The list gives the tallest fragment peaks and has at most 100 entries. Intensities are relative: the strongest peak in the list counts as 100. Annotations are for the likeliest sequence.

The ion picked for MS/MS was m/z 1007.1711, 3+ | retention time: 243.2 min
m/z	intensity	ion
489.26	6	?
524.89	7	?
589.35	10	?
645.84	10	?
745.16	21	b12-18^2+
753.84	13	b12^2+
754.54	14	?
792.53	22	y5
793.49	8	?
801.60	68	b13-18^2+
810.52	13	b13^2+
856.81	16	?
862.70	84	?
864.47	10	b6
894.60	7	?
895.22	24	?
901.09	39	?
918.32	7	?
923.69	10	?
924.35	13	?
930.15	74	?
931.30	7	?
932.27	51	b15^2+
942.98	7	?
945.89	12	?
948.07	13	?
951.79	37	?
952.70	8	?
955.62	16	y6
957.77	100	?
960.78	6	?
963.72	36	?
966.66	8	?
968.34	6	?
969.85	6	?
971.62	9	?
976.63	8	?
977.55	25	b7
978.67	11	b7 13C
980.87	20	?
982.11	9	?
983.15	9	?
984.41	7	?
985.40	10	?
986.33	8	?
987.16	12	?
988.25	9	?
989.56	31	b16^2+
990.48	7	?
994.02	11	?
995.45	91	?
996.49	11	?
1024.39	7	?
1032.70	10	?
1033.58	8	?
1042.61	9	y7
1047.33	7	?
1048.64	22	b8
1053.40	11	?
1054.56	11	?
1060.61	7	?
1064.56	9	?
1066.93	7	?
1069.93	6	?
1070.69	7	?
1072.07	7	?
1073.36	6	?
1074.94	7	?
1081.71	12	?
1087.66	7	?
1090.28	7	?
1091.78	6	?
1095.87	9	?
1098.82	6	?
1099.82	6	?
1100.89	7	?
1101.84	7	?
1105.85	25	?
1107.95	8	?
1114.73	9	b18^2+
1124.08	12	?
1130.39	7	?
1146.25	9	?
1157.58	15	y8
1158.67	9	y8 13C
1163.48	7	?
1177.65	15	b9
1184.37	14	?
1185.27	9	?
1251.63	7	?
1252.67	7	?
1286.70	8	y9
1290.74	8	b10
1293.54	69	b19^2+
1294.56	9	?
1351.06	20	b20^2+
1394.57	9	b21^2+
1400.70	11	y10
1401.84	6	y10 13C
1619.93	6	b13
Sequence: (+229.16)-TAFDEAIAELDTLNEDSYK(+229.16)DSTL
Match probability: 0.99
Molecular formula: C126[13C]8H209N27[15N]2O49
Mass error: -1.6 ppm
Backbone bonds with an ion: 15 of 22
Source protein: 14-3-3 protein theta (Ywhaq, P68255)
Taxon: Rattus norvegicus
Measured neutral mass: 3018.491 Da
Termini: one end was not made by the enzyme
Stretches of unproven order: T1-A6, D11-T12, T22-L23

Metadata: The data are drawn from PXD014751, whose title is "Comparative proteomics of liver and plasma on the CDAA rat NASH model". The sample material stems from Rattus norvegicus. Sample conditions: strain: Han Wistar (RjHan:WI); time: 12 weeks on diet; diet: CDAA and CSAA animals mixed in one TMT plex. The proteins had been digested by trypsin. Spectra from Orbitrap Fusion Lumos, fragmentation method CID. Fragment tolerance: 0.5 m/z.